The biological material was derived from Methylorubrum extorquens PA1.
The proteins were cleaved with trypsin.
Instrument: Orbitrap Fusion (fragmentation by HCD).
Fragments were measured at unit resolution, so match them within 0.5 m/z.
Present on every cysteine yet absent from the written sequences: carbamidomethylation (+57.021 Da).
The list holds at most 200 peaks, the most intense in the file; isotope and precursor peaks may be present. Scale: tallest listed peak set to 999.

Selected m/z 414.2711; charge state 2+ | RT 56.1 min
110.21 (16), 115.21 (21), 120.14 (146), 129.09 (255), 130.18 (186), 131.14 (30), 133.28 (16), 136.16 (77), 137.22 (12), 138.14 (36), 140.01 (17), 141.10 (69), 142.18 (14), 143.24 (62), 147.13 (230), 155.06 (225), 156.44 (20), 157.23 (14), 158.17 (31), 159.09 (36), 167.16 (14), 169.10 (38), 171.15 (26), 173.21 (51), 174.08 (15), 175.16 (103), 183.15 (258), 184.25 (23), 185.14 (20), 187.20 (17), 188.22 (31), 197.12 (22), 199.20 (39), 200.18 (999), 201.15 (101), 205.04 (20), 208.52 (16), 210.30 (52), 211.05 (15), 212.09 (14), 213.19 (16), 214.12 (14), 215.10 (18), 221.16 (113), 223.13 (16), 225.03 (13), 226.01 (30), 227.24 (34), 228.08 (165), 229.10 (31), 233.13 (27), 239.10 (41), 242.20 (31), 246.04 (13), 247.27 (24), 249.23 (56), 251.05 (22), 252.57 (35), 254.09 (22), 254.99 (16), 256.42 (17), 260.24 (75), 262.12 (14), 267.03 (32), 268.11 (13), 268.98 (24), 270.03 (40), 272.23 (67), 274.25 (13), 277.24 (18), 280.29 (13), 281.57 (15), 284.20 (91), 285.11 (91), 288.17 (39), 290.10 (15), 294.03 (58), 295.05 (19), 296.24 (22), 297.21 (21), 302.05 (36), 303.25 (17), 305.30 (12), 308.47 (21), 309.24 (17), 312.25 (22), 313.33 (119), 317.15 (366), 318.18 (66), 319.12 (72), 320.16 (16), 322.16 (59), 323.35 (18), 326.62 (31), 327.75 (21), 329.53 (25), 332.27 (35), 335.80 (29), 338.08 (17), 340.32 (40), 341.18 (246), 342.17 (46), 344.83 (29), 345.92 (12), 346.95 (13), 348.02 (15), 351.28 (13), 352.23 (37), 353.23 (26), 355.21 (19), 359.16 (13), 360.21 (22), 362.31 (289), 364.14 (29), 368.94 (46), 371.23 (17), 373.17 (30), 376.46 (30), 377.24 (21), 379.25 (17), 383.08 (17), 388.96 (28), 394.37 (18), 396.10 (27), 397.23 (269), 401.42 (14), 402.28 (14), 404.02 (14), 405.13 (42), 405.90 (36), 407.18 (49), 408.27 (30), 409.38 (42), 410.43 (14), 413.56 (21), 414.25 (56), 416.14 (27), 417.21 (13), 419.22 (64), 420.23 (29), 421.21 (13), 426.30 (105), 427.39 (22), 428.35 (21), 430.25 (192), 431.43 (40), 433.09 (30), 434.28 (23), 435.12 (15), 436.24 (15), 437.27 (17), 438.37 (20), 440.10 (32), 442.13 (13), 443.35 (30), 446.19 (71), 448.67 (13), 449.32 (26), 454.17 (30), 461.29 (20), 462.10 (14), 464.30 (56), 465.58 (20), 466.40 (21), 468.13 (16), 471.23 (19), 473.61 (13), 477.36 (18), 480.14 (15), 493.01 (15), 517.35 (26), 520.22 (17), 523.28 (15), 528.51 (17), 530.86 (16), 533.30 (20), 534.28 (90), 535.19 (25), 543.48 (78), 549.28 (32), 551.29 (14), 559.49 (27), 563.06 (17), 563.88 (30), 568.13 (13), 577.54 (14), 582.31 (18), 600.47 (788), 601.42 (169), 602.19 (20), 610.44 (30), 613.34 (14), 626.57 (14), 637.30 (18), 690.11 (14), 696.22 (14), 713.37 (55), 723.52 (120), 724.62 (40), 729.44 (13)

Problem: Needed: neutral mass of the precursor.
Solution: Applying (m/z − 1.00728) × 2 yields 826.528 Da.

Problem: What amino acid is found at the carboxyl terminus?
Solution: That is lysine (K).

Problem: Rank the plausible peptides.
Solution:
1. NLGLIGIK | 0.99

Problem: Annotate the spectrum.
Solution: 129.09 -> y1-H2O | 147.13 -> y1 | 200.18 -> a2 | 228.08 -> b2 | 260.24 -> y2 | 285.11 -> b3 | 317.15 -> y3 | 430.25 -> y4 | 431.43 -> y4 M+1 | 600.47 -> y6 | 601.42 -> y6 M+1

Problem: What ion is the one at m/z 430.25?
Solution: The ion y4 accounts for m/z 430.25: the last 4 residues (IGIK), charge 1+.

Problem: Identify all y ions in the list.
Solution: y1, y2, y3, y4 and y6.

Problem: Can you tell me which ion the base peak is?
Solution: m/z: 200.18 | Ion: a2 | Description: the first 2 residues (NL), charge 1+, minus CO

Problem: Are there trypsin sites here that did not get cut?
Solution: Count: 0.